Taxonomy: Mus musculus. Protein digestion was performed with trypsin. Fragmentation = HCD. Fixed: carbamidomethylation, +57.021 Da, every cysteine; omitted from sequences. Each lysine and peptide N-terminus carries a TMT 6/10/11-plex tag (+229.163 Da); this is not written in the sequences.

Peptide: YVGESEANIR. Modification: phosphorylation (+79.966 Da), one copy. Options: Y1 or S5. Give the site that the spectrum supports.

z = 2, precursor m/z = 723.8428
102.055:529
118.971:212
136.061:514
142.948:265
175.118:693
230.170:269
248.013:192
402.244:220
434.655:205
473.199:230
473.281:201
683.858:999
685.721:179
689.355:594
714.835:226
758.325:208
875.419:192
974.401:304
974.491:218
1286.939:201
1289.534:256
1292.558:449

The modified site is Y1, giving Y[+79.9663]VGESEANIR. Checked against b1 at 473.199, y6 at 689.355 and y9 at 974.491: Y1 fits, no fit for S5.

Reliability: 99%
Identified fragments:
175.12 → y1
689.36 → y6
102.06 → immonium E
974.40 → b6
230.17 → intact tag
473.20 → b1
714.84 → prec-H2O^2
402.24 → y3
974.49 → y9
758.33 → b4
473.28 → y4
875.42 → y8